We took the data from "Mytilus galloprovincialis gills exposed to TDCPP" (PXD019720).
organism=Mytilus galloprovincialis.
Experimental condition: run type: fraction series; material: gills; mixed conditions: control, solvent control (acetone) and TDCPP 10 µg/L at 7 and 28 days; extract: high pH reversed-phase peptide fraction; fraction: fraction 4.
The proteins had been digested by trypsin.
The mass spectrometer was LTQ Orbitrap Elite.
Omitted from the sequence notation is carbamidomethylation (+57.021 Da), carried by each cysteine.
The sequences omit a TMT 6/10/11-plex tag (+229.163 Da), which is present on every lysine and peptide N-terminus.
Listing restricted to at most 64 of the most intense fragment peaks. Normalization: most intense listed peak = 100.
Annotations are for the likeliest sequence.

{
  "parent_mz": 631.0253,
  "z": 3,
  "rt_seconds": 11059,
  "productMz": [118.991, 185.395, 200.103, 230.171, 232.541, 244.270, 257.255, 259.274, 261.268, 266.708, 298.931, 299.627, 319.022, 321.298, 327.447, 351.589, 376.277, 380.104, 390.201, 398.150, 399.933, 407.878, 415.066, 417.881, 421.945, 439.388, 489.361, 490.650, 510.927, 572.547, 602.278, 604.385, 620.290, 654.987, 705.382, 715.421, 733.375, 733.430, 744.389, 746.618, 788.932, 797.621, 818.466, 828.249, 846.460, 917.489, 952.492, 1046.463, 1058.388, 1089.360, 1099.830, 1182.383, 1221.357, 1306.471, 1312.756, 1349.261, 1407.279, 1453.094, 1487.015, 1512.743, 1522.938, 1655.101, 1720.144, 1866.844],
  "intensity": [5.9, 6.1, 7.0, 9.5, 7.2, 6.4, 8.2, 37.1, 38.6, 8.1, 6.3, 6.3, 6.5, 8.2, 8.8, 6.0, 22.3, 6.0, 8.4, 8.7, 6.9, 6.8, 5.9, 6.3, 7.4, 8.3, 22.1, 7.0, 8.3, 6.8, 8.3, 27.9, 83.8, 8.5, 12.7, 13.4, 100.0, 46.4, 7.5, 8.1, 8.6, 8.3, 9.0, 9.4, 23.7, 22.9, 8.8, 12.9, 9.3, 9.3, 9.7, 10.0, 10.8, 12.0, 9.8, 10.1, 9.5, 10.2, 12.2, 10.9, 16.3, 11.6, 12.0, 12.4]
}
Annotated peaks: y1 +K at 376.277, y2 +L at 489.361, y3 +D at 604.385, y4 +E at 733.430, b1 +C at 390.201, b3 +TE at 620.290, b4 +L at 733.375, b5 +I at 846.460, b6 +A at 917.489, y4-H2O at 715.421, b3-H2O at 602.278, a4 at 705.382, a5 at 818.466, internal AQ at 200.103, whole tag at 230.171
Interpretation: CTELIAQLEDLK
Reliability: very high, 99%
Modified residues: only the fixed ones | Elemental formula: C77[13C]8H145N17[15N]2O26S | Calculated mass: 1890.0538 Da | Precursor error: +0.1 ppm | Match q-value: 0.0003 | Source protein: Uncharacterized protein (MGAL_10B079030, A0A8B6FLN9) | Protein positions: 37-48 | Organism: Mytilus galloprovincialis | Observed mass: 1890.054 Da | Order not fixed by the main ion series: T2-E3, Q7-L8